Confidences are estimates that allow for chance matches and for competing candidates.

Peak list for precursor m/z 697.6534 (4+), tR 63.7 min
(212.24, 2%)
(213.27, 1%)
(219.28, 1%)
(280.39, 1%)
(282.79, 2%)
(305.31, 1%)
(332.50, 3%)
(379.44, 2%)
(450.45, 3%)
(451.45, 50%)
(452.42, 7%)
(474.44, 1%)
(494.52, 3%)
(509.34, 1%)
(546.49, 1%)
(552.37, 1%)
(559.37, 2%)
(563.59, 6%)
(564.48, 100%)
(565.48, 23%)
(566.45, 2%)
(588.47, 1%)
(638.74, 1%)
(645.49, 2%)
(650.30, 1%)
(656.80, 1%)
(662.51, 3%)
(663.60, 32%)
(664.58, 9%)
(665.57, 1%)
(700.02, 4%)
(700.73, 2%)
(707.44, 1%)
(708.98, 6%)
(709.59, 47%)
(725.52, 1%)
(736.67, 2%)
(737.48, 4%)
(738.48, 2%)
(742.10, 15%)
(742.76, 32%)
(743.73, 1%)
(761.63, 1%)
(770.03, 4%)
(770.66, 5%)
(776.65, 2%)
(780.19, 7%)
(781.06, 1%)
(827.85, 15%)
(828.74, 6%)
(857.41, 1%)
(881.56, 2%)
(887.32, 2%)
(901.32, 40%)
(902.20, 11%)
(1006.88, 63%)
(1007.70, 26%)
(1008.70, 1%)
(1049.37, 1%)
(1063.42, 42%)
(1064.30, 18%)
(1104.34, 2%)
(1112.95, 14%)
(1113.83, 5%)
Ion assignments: y2²⁺ (282.79), y3²⁺ (332.50), y1 (451.45), y1 13C (452.42), y6²⁺ (494.52), y2 (564.48), y2 13C (565.48), y3 (663.60), y3 13C (664.58), b4 (737.48), b4 13C (738.48), b11²⁺ (770.03), b12²⁺ (827.85), b13²⁺ (901.32), b15²⁺ (1006.88), b16²⁺ (1063.42), b17²⁺ (1112.95)
Peptide: (itraq8)-GM(ox)LDPLEVHLLDFPNIVIK(itraq8)
Estimated probability: 99%
Elemental formula: C115[13C]14H211N29[15N]2O34S | Theoretical neutral mass: 2786.5866 Da | Mass error: -0.7 ppm | Matched intensity: 63% | Neutral mass: 2786.584 Da

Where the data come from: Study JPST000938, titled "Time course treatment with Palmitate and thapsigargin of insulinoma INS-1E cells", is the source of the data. Sampled organism(s): Rattus rattus. Experimental condition: material: INS-1E insulinoma cells; strain: INS-1E. Proteins were proteolysed with trypsin. Acquisition: CID on LTQ Orbitrap Velos. Fragment tolerance: 0.5 m/z.